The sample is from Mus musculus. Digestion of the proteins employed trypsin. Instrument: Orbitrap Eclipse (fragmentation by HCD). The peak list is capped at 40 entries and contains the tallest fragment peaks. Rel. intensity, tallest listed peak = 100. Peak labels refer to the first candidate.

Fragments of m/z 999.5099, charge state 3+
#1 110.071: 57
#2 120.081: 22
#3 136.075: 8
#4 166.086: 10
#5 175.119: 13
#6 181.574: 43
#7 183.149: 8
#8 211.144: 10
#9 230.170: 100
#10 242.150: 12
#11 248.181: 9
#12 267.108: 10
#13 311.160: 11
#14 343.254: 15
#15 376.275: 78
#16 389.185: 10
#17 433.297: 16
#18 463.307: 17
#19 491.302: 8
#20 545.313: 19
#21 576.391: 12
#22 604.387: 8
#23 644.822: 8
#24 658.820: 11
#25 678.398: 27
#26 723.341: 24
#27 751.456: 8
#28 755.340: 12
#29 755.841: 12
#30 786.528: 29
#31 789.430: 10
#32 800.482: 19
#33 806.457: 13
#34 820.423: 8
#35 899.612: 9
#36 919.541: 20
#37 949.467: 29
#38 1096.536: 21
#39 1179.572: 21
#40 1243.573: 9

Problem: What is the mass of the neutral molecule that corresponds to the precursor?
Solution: 2995.508 Da [(m/z − 1.00728) × 3].

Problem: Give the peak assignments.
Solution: 376.275: y1+; 433.297: y2+; 678.398: y5+; 806.457: y6+; 919.541: y7+; 343.254: b1+; 545.313: b3+; 820.423: b6+; 949.467: b7+; 1096.536: b8+; 1243.573: b9+; 755.340: b11++; 789.430: y6-NH3+; 1179.572: b19-H2O++; 242.150: int LQ; 267.108: int HE; 110.071: H immonium; 120.081: F immonium; 230.170: cleaved tag; 755.841: b11++ 13C

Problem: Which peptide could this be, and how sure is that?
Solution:
1) (tmt)-LSDSSTEFM(ox)HEIIDQVLQGSTGK(tmt), 0.99